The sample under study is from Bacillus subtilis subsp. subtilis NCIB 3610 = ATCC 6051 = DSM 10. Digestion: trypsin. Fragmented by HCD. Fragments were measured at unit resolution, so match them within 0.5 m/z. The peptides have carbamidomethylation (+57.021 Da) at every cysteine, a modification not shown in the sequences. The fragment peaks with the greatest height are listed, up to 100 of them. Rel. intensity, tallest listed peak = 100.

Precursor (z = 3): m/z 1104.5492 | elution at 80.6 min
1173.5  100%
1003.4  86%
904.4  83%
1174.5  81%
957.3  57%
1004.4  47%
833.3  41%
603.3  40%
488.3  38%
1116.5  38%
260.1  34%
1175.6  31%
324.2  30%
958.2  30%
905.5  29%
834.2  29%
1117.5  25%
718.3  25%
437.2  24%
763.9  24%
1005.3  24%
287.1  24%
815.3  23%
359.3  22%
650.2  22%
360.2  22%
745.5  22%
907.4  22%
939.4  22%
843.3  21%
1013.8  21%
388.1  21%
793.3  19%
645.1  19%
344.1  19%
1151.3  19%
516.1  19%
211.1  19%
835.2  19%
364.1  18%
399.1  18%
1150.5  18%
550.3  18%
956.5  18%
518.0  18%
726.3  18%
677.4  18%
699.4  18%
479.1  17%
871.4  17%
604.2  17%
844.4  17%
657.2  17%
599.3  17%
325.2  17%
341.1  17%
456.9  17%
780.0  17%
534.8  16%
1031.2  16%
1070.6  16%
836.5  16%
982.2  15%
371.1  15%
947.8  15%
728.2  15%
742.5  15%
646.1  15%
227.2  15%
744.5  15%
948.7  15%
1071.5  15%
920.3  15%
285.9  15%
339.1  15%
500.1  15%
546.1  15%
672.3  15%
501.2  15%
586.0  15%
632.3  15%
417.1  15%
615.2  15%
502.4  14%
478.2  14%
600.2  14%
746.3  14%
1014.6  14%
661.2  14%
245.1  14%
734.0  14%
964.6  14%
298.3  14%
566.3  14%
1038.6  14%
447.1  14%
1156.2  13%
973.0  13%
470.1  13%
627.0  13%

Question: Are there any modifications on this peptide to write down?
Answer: Yes. Mods: oxidation on M5.

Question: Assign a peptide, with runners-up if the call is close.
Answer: NGDTM[+15.9949]DIDEIVQHLSIDLLGIVADDDEVIK - 0.99

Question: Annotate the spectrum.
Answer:
mz,ion
260.1,y2
287.1,b3
359.3,y3
371.1,b4-NH3
388.1,b4
488.3,y4
603.3,y5
604.2,y5 isotope
650.2,b6
718.3,y6
815.3,y7-H2O
833.3,y7
904.4,y8
905.5,y8 isotope
957.3,b17²⁺
1003.4,y9
1004.4,y9 isotope
1116.5,y10
1117.5,y10 isotope
1173.5,y11
1174.5,y11 isotope

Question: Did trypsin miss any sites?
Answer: Missed cleavages: none.

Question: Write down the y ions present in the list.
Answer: y2, y3, y4, y5, y6, y7, y8, y9, y10 and y11.

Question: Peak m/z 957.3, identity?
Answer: m/z 957.3 represents b17²⁺, namely the first 17 residues (NGDTMDIDEIVQHLSID), charge 2+.